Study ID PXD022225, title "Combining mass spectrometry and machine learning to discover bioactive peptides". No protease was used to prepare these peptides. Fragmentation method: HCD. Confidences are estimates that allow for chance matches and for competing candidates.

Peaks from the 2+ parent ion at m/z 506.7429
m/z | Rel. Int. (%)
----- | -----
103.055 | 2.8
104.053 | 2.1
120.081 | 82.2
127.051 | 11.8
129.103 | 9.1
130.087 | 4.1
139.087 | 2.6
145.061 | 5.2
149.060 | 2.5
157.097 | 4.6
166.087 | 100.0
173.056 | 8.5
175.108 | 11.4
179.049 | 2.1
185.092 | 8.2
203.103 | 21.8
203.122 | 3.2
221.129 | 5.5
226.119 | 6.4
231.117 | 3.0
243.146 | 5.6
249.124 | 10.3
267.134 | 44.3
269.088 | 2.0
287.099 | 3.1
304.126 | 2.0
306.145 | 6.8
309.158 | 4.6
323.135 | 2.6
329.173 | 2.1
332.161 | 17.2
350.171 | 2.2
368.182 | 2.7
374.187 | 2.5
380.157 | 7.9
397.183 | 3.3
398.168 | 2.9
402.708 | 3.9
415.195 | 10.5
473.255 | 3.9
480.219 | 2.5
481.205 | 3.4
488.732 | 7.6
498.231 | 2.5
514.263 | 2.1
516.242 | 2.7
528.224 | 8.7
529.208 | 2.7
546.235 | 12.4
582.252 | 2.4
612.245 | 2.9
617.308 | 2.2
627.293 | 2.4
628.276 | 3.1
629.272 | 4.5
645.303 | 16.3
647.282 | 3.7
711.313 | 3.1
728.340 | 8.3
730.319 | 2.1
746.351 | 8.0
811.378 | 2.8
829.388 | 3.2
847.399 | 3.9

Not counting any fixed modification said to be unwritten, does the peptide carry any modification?
No.

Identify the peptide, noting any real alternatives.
{"GDNKMVTTF": "almost certain, 99%"}

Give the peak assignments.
[(166.087, "y1"), (267.134, "y2"), (368.182, "y3"), (173.056, "b2"), (287.099, "b3"), (415.195, "b4"), (546.235, "b5"), (645.303, "b6"), (746.351, "b7"), (847.399, "b8"), (249.124, "y2-H2O"), (350.171, "y3-H2O"), (269.088, "b3-H2O"), (397.183, "b4-H2O"), (398.168, "b4-NH3"), (528.224, "b5-H2O"), (529.208, "b5-NH3"), (627.293, "b6-H2O"), (628.276, "b6-NH3"), (728.340, "b7-H2O"), (829.388, "b8-H2O"), (145.061, "a2"), (617.308, "a6"), (498.231, "precursor-NH3++"), (175.108, "int(TT-CO)"), (185.092, "int(TT-H2O)"), (203.103, "int(TT)"), (203.122, "int(MV-CO)"), (231.117, "int(MV)"), (243.146, "int(NK)"), (374.187, "int(NKM)"), (473.255, "int(NKMV)"), (104.053, "immonium M"), (120.081, "immonium F")]

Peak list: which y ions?
y1, y2 and y3.

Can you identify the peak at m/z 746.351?
The annotation at m/z 746.351 is b7, which stands for the first 7 residues (GDNKMVT), charge 1+.

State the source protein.
Fatty acid-binding protein, liver (Fabp1, P12710), residues 87 to 95.